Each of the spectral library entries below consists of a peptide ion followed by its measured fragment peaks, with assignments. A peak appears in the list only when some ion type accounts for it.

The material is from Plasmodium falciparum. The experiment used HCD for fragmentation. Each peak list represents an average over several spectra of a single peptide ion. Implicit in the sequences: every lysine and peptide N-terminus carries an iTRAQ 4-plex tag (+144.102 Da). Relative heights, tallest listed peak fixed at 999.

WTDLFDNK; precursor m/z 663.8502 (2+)
- pk 145.108 172 tag ion
- pk 291.215 603 y1
- pk 331.189 51 b1
- pk 388.231 319 y2-17
- pk 405.258 999 y2
- pk 547.264 614 b3
- pk 654.846 136 p-18^2+
- pk 660.349 148 b4
- pk 667.353 236 y4
- pk 780.438 214 y5
- pk 895.469 108 y6
- pk 922.441 145 b6
- pk 996.514 151 y7
Posterior probability: 0.99

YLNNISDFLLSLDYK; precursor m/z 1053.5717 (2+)
- pk 136.076 120 Y immonium
- pk 145.108 253 tag ion
- pk 200.139 40 internal-LN-28
- pk 201.124 46 internal-IS
- pk 228.134 36 internal-LN
- pk 280.179 74 a1
- pk 291.215 373 y1
- pk 308.173 238 b1
- pk 421.259 110 b2
- pk 454.279 999 y2
- pk 463.218 48 internal-ISDF
- pk 507.302 36 a3
- pk 535.300 248 b3
- pk 569.304 198 y3
- pk 621.349 100 a4
- pk 632.315 55 b4-17
- pk 649.344 521 b4
- pk 682.391 153 y4
- pk 734.430 72 a5
- pk 762.427 311 b5
- pk 769.425 269 y5
- pk 849.458 77 b6
- pk 882.508 186 y6
- pk 946.476 58 b7-18
- pk 947.457 52 b7-17
- pk 964.485 218 b7
- pk 995.598 103 y7
- pk 1044.564 69 p-18^2+
- pk 1045.063 137 p-17^2+
- pk 1111.562 121 b8
- pk 1142.656 106 y8
- pk 1224.635 85 b9
- pk 1257.674 51 y9
- pk 1344.720 220 y10
Posterior probability: 0.99

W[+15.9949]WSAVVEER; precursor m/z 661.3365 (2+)
- pk 145.108 303 tag ion
- pk 158.092 221 y1-17
- pk 159.076 95 internal-SA
- pk 171.112 88 internal-AV
- pk 175.119 579 y1
- pk 286.150 149 y2-18
- pk 287.135 275 y2-17
- pk 304.161 962 y2
- pk 347.183 102 b1
- pk 433.202 121 y3
- pk 515.246 140 b2-18
- pk 532.271 332 y4
- pk 533.267 144 b2
- pk 602.286 234 b3-18
- pk 631.341 399 y5
- pk 652.329 459 p-18^2+
- pk 673.320 316 b4-18
- pk 691.331 158 b4
- pk 702.378 440 y6
- pk 772.393 113 b5-18
- pk 789.409 999 y7
- pk 975.487 425 y8
Posterior probability: 0.85
Close rivals: WW[+15.9949]SAVVEER: 0.10